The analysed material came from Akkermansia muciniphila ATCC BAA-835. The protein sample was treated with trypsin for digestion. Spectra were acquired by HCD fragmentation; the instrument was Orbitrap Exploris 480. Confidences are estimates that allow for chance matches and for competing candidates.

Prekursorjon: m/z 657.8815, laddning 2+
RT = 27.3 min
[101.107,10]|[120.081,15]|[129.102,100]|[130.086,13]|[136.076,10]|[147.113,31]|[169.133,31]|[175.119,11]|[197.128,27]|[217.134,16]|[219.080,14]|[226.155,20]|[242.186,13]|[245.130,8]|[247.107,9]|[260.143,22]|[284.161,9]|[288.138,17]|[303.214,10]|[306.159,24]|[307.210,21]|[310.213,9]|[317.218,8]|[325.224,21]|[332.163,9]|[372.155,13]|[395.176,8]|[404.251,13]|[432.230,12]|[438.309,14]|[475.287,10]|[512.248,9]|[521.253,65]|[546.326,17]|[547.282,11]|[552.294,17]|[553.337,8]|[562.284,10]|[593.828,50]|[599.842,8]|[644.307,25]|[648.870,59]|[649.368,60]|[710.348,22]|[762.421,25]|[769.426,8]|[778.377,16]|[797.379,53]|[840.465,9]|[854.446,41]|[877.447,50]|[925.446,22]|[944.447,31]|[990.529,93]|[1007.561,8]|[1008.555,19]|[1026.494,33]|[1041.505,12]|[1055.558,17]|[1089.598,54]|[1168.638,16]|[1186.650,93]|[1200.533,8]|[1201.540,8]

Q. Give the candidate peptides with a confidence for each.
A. {"KPVLDCIAASGLK": "90%"}

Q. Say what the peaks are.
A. 101.107 (a1); 129.102 (y1-H2O); 130.086 (y1-NH3); 147.113 (y1); 169.133 (internal PV-CO); 197.128 (internal PV); 226.155 (b2); 242.186 (y2-H2O); 288.138 (internal CIA); 307.210 (b3-H2O); 310.213 (internal PVL); 317.218 (y3); 325.224 (b3); 404.251 (y4); 438.309 (b4); 475.287 (y5); 546.326 (y6); 553.337 (b5); 593.828 (y12 2+); 648.870 (prec-H2O 2+); 649.368 (prec-NH3 2+); 762.421 (y8); 769.426 (b7); 840.465 (b8); 877.447 (y9); 990.529 (y10); 1055.558 (b11); 1089.598 (y11); 1168.638 (b12); 1186.650 (y12)

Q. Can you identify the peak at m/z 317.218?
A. m/z 317.218 is y3: the last 3 residues (GLK), charge 1+.